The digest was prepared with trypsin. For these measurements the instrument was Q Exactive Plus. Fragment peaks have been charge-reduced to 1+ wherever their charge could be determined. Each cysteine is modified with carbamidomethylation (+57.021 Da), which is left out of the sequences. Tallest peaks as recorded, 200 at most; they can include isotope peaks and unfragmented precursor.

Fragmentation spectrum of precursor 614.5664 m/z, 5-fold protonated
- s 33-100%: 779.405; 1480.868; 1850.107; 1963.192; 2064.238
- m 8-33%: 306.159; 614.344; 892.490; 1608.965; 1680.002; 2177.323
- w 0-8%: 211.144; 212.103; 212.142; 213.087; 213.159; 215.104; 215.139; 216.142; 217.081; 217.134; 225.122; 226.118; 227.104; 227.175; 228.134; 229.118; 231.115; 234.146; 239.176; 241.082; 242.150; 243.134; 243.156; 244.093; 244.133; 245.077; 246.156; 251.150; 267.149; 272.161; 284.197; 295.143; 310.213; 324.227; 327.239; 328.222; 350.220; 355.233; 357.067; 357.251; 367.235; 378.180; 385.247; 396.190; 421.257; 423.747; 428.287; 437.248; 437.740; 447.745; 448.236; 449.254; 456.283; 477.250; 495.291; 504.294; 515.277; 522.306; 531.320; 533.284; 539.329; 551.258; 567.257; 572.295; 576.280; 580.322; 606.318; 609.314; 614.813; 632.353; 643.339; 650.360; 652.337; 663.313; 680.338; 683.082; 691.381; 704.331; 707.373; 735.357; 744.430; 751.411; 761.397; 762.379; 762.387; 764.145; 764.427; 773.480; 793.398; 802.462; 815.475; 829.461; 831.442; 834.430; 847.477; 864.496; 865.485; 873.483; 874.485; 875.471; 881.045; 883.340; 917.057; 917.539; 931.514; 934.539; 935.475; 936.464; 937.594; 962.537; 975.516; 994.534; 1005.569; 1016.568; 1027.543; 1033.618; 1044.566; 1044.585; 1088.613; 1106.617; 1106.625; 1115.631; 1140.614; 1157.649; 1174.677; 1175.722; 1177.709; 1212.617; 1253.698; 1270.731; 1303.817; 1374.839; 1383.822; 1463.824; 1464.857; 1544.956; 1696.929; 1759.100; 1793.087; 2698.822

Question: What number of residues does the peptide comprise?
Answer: Residues: 28.

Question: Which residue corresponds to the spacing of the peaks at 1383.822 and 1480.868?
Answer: Difference 97.046, in line with proline (P) (residue mass 97.053).

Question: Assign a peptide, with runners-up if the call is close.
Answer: VLHATQELITLGLAKPILIGRPSVIEMR
Chance of being right: 99%

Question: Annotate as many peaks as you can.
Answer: y(2) 306.159, y(7) 831.442, y(9) 1044.566, y(10) 1157.649, y(11) 1270.731, y(12) 1383.822, y(13) 1480.868, y(14) 1608.965, y(15) 1680.002, y(16) 1793.087, y(17) 1850.107, y(18) 1963.192, y(19) 2064.238, y(20) 2177.323, y(21)^3 764.145, b(2) 213.159, b(3) 350.220, b(4) 421.257, b(5) 522.306, b(6) 650.360, b(7) 779.405, b(8) 892.490, b(9) 1005.569, b(10) 1106.617, y(9)-17 1027.543, y(10)-17 1140.614, y(11)-17 1253.698, b(5)-18 504.294, b(6)-18 632.353, b(7)-18 761.397, b(7)-17 762.379, b(8)-18 874.485, b(8)-17 875.471, b(8)-18^2 437.740, b(10)-18 1088.613, a(7) 751.411, a(8) 864.496, int. PI 211.144, int. IT 215.139, int. EL-18 225.122, int. LI 227.175, int. GLA 242.150, int. EL 243.134, int. LH 251.150, int. TLG 272.161, int. LGL 284.197, int. LIT-18 310.213, int. PIL 324.227, int. LIT 328.222, int. LGLA 355.233, int. ITLG 385.247, int. IT iso1 216.142, int. GLA iso1 243.156

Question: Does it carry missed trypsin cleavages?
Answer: No, none.